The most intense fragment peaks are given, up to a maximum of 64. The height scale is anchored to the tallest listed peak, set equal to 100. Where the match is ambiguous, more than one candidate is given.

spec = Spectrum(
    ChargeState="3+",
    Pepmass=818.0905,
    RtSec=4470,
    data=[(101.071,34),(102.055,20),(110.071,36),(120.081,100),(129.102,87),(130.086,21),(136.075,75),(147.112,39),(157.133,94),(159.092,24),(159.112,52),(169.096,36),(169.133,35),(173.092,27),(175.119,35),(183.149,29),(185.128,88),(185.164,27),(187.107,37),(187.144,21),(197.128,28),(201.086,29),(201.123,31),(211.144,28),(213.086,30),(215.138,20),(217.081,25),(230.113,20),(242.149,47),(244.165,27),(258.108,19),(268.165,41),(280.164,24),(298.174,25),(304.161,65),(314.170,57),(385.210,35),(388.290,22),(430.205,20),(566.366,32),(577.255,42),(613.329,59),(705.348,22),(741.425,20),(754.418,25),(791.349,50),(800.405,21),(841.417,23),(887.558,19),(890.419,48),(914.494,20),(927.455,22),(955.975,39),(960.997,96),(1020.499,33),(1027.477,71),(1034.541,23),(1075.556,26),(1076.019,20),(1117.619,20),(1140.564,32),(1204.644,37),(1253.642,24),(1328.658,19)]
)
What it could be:
#1 ALEAFPAFNSSLSDDGESLILKK (confidence 0.90)
Modified residues: none
Formula: C110H174N26O37
Calculated mass: 2451.2533 Da
Error: -1.5 ppm
Bonds covered: 9 of 22
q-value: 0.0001
Source protein: Acetyltransferase component of pyruvate dehydrogenase complex (VC_2413, Q9KPF5)
Protein positions: 475-497
Species: Vibrio cholerae
Annotated peaks:
- 120.081: F immonium
- 960.997: y18(2+)
- 157.133: a2
- 185.128: b2
- 129.102: y1-H2O
- 314.170: b3
- 147.112: y1
- 1204.644: y11
- 385.210: b4
- 1034.541: y19(2+)
- 388.290: y3
- 130.086: y1-NH3
- 102.055: E immonium
- 1117.619: y10
- 887.558: y8

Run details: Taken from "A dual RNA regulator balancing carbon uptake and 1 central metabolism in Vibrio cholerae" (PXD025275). Sample organism: Vibrio cholerae O1 biovar El Tor str. N16961. Experimental condition: material: cell lysate immunoprecipitate; genotype: wild type with SPA-tagged vcdP over-expression plasmid; treatment: anti-FLAG pull-down; medium: LB; time: mid-log phase. Proteins were proteolysed with trypsin. Fragmentation was carried out by HCD, with Q Exactive Plus as the instrument.